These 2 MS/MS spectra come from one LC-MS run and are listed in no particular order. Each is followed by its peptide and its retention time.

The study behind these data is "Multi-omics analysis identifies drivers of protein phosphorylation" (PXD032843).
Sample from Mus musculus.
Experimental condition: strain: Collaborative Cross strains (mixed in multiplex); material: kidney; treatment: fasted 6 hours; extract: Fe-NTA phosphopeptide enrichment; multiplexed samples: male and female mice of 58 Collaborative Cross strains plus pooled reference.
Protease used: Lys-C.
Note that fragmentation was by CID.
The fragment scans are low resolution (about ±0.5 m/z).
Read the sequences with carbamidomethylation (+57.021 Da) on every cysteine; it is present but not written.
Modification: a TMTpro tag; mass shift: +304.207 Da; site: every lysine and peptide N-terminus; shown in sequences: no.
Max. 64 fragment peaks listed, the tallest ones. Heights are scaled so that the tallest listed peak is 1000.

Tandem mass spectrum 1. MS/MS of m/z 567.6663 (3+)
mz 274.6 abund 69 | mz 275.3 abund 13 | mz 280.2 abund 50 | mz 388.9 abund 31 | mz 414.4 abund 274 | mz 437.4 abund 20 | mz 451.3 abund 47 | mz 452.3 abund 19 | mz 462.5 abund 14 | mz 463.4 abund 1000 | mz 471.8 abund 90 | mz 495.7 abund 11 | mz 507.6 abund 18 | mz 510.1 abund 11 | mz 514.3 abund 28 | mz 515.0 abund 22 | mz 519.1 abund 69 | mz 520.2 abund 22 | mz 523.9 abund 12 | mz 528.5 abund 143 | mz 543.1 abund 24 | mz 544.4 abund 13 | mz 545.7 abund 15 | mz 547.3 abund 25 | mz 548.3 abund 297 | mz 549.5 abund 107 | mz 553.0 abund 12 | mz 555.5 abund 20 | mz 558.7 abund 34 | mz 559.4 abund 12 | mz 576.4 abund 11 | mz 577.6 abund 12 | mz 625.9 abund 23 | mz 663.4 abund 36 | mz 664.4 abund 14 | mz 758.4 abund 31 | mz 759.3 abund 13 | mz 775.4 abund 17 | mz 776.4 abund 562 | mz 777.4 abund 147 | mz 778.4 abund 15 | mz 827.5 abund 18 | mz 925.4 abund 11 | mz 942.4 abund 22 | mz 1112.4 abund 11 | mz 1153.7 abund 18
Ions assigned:
y1	451.3
y2	548.3
y2++	274.6
y5++	463.4
b4	663.4
b5	776.4
b5++	388.9
b9++	625.9
y5-H3PO4	827.5
y5-H3PO4++	414.4
b5-H2O	758.4
b7-H3PO4++	471.8
b8-H3PO4++	528.5
y1 isotope	452.3
y2 isotope	549.5
b4 isotope	664.4
b5-H2O isotope	759.3
b5 isotope	777.4
What it could be:
1) TGSLLPS(+79.97)LPK (prob. 0.99)
tR = 74.3 min

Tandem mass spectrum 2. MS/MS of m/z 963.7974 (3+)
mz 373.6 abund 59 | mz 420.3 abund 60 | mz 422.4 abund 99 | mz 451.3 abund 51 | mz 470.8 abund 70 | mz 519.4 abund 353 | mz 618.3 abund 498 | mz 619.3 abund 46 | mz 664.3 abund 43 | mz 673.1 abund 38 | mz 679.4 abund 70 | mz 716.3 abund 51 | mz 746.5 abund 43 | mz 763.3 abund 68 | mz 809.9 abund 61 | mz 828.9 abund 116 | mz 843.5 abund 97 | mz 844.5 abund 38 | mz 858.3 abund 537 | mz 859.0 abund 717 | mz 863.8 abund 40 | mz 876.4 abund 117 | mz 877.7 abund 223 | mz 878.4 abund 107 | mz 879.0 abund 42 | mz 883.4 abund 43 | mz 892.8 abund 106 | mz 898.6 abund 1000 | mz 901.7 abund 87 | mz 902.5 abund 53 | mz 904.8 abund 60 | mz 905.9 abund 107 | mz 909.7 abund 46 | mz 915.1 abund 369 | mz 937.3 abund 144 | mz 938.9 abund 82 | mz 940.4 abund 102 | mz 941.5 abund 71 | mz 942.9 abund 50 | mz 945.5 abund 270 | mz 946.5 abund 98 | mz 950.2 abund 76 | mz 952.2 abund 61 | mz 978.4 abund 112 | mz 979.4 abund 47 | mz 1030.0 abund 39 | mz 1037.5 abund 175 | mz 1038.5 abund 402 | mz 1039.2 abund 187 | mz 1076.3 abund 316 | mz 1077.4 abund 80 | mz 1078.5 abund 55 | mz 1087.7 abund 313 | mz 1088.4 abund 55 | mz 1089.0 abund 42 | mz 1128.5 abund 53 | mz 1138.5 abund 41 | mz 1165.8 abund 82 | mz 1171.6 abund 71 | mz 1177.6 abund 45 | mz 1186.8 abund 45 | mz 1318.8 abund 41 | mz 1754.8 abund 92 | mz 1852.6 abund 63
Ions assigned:
y1	451.3
y4	746.5
y4++	373.6
y5	843.5
y5++	422.4
y6	940.4
y6++	470.8
y7	1037.5
y7++	519.4
y16++	1039.2
y17++	1087.7
b1	420.3
b3	716.3
b13	1852.6
y14-H3PO4++	892.8
y16-H2O++	1030.0
y19-H3PO4++	1186.8
b3-H3PO4	618.3
b7-H3PO4	1076.3
b13-H3PO4	1754.8
b13-H3PO4++	877.7
b12++ or y13++	858.3
b3-H3PO4 isotope	619.3
y5 isotope	844.5
b7-H3PO4 isotope	1077.4
What it could be:
1) DES(+79.97)PPPS(+79.97)PPPSYHPPPPPTK (prob. 0.85)
2) DES(+79.97)PPPSPPPS(+79.97)YHPPPPPTK (prob. 0.10)
tR = 34.6 min